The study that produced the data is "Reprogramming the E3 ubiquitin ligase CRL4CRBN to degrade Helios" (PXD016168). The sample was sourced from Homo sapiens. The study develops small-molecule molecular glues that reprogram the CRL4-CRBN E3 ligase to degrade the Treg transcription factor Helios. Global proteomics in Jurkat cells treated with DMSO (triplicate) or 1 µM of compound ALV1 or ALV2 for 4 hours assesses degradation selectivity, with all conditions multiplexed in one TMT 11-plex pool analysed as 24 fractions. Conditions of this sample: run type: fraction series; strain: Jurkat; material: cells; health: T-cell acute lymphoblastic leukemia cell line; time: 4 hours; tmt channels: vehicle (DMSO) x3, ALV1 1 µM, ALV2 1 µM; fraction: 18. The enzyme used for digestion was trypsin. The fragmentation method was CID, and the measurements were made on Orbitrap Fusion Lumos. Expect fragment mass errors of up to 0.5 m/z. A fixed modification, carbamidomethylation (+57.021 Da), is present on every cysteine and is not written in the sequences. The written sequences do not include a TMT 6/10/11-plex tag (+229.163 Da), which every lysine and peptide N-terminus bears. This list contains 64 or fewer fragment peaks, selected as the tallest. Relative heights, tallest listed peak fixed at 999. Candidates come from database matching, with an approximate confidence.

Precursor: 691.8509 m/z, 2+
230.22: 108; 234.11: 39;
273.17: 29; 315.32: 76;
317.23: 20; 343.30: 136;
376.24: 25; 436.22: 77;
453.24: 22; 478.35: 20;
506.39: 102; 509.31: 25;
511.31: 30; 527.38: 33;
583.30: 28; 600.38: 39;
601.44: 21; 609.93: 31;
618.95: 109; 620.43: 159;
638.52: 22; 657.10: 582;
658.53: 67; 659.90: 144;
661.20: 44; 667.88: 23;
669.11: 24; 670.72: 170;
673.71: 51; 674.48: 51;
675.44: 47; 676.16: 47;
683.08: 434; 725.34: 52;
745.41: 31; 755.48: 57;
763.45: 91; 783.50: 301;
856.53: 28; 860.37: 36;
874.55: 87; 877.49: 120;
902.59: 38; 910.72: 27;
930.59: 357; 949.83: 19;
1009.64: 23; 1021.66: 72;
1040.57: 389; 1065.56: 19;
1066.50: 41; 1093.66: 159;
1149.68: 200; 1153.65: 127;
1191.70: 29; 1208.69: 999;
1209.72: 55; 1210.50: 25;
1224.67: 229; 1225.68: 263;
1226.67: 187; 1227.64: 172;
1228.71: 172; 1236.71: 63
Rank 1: LYNYFYDR [confident, 99%]
Mass error: +0.2 ppm | Protein: Aurora kinase B (AURKB, Q96GD4) | Residues: 140-147 | Taxon: Homo sapiens
Explained peaks:
230.22: 108 n/a; 234.11: 39 n/a;
273.17: 29 y2-NH3+; 315.32: 76 a1+;
317.23: 20 n/a; 343.30: 136 b1+;
376.24: 25 n/a; 436.22: 77 y3-NH3+;
453.24: 22 y3+; 478.35: 20 a2+;
506.39: 102 b2+; 509.31: 25 n/a;
511.31: 30 n/a; 527.38: 33 n/a;
583.30: 28 y4-NH3+; 600.38: 39 y4+;
601.44: 21 n/a; 609.93: 31 n/a;
618.95: 109 n/a; 620.43: 159 b3+;
638.52: 22 n/a; 657.10: 582 n/a;
658.53: 67 n/a; 659.90: 144 n/a;
661.20: 44 n/a; 667.88: 23 n/a;
669.11: 24 n/a; 670.72: 170 n/a;
673.71: 51 n/a; 674.48: 51 n/a;
675.44: 47 n/a; 676.16: 47 n/a;
683.08: 434 p-H2O++; 725.34: 52 n/a;
745.41: 31 y5-H2O+; 755.48: 57 a4+;
763.45: 91 y5+; 783.50: 301 b4+;
856.53: 28 n/a; 860.37: 36 y6-NH3+;
874.55: 87 n/a; 877.49: 120 y6+;
902.59: 38 a5+; 910.72: 27 n/a;
930.59: 357 b5+; 949.83: 19 n/a;
1009.64: 23 n/a; 1021.66: 72 n/a;
1040.57: 389 y7+; 1065.56: 19 n/a;
1066.50: 41 n/a; 1093.66: 159 b6+;
1149.68: 200 n/a; 1153.65: 127 n/a;
1191.70: 29 b7-NH3+; 1208.69: 999 b7+;
1209.72: 55 b7+ M+1; 1210.50: 25 n/a;
1224.67: 229 n/a; 1225.68: 263 n/a;
1226.67: 187 n/a; 1227.64: 172 n/a;
1228.71: 172 n/a; 1236.71: 63 n/a